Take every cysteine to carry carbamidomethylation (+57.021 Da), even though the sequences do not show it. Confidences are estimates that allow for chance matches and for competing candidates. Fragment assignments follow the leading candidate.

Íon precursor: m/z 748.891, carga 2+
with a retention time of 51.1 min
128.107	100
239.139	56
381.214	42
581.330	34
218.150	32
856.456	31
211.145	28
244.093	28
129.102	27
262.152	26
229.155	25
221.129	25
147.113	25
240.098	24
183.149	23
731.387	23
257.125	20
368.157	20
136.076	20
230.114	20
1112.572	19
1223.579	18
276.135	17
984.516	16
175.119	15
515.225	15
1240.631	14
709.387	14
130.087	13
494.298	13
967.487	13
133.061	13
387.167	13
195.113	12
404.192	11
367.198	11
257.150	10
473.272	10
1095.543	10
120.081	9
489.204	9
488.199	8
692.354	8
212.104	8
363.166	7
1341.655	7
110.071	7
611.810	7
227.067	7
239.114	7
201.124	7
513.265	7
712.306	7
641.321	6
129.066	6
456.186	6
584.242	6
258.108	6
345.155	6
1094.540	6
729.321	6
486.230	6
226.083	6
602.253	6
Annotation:
  147.113 y1 +K
  218.150 y2 +A
  381.214 y3 +Y
  494.298 y4 +I
  581.330 y5 +S
  709.387 y6 +Q
  856.456 y7 +F
  984.516 y8 +Q
  1112.572 y9 +Q
  1240.631 y10 +Q
  257.150 b2 +[+42.0106]-IT
  513.265 b4 +QQ
  641.321 b5 +Q
  129.102 y1-H2O
  130.087 y1-NH3
  201.124 y2-NH3
  967.487 y8-NH3
  1095.543 y9-NH3
  611.810 y10-H2O^2+
  239.139 b2-H2O
  367.198 b3-H2O
  128.107 a1
  229.155 a2
  212.104 internal TQ-H2O
  230.114 internal TQ
  257.125 internal QQ
  276.135 internal QF
  345.155 internal FQS-H2O
  363.166 internal FQS
  404.192 internal QQF
  486.230 internal TQQQ
  120.081 F immonium
  136.076 Y immonium
Hits:
- [+42.0106]-ITQQQFQSIYAK [0.99]
PTMs: acetylation on the N-terminus
Backbone bonds with an ion: 10 of 11
Protein: Recoverin (RCVRN, P35243)
Residues: 44-55
Species: Homo sapiens
Precursor neutral mass: 1495.767 Da
Order taken from the database: I1-T2

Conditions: The sample comes from Homo sapiens. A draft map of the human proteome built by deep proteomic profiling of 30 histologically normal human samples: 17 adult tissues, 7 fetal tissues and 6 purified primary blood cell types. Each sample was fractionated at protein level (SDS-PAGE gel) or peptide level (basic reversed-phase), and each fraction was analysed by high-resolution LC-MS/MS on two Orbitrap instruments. Sample details: clinical group: histologically normal; time: adult; material: retina; extract: SDS-PAGE gel protein fractionation; method: gel fractionation, LTQ Orbitrap Elite; fraction: 20. Peptides were produced with trypsin as the protease. Spectra were acquired by HCD fragmentation.